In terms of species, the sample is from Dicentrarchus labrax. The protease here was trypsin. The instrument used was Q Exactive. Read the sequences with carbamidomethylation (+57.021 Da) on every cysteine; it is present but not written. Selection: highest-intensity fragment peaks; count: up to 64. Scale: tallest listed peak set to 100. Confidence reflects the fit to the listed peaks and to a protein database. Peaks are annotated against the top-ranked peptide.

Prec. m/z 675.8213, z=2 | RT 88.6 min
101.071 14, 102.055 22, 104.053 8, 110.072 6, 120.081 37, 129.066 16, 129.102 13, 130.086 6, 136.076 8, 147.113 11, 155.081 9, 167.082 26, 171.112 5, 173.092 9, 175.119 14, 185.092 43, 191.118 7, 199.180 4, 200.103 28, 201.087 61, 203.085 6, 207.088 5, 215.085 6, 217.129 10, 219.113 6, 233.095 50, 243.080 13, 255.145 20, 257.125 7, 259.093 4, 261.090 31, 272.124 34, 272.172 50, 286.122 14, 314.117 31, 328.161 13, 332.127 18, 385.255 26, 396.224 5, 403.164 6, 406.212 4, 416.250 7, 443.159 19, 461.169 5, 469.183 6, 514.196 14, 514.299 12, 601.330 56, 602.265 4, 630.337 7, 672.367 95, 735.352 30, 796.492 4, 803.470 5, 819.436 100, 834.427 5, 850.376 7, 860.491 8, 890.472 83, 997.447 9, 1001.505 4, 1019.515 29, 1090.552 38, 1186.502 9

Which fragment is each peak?
175.119 [y1 +R] | 272.172 [y2 +P] | 385.255 [y3 +I] | 514.299 [y4 +E] | 601.330 [y5 +S] | 672.367 [y6 +A] | 819.436 [y7 +F] | 890.472 [y8 +A] | 1019.515 [y9 +E] | 1090.552 [y10 +A] | 261.090 [b2 +EM] | 332.127 [b3 +A] | 461.169 [b4 +E] | 255.145 [y2-NH3] | 1001.505 [y9-H2O] | 243.080 [b2-H2O] | 314.117 [b3-H2O] | 443.159 [b4-H2O] | 514.196 [b5-H2O] | 102.055 [a1] | 233.095 [a2] | 173.092 [int. AE-CO] | 191.118 [int. AF-CO] | 201.087 [int. AE] | 203.085 [int. MA] | 219.113 [int. AF] | 272.124 [int. AEA] | 403.164 [int. MAEA] | 104.053 [imm(M)] | 120.081 [imm(F)]

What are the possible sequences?
EMAEAFASEIPR
Confidence: confident

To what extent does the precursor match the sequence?
theoretical_mz=675.8216; error=-0.4 ppm.

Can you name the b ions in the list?
b2, b3 and b4.

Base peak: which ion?
That's y7 at m/z 819.436, in other words the last 7 residues (FASEIPR), charge 1+.

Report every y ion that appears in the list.
y1, y2, y3, y4, y5, y6, y7, y8, y9 and y10.